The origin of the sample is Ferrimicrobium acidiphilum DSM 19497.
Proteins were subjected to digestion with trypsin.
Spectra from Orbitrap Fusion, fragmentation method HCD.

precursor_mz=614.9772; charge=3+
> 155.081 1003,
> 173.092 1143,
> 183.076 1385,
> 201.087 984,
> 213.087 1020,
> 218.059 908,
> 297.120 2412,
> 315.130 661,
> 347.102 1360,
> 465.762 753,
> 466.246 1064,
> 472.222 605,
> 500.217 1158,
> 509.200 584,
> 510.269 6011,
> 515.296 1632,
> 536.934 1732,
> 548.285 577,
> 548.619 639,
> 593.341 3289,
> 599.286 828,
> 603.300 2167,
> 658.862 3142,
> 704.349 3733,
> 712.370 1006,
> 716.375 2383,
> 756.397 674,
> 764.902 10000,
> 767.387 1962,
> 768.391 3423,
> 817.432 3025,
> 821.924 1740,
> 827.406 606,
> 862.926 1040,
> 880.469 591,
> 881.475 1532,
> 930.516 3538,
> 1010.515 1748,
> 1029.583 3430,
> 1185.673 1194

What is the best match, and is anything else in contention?
EANPDMGVVLITHYQR
Certainty: near certain, 99%
Other candidates: none close

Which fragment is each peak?
173.09 [a2], 183.08 [b2-H2O], 201.09 [b2], 213.09 [int PD], 297.12 [b3-H2O], 315.13 [b3], 465.76 [y7++], 466.25 [y3], 500.22 [int PDMGV], 509.20 [b5-H2O], 510.27 [y13+++], 515.30 [y8++], 548.29 [y14+++], 548.62 [y14+++ M+1], 593.34 [y10++], 599.29 [int PDMGVV], 603.30 [y4], 658.86 [y11++], 704.35 [y5], 716.38 [y12++], 764.90 [y13++], 817.43 [y6], 821.92 [y14++], 930.52 [y7], 1029.58 [y8], 1185.67 [y10]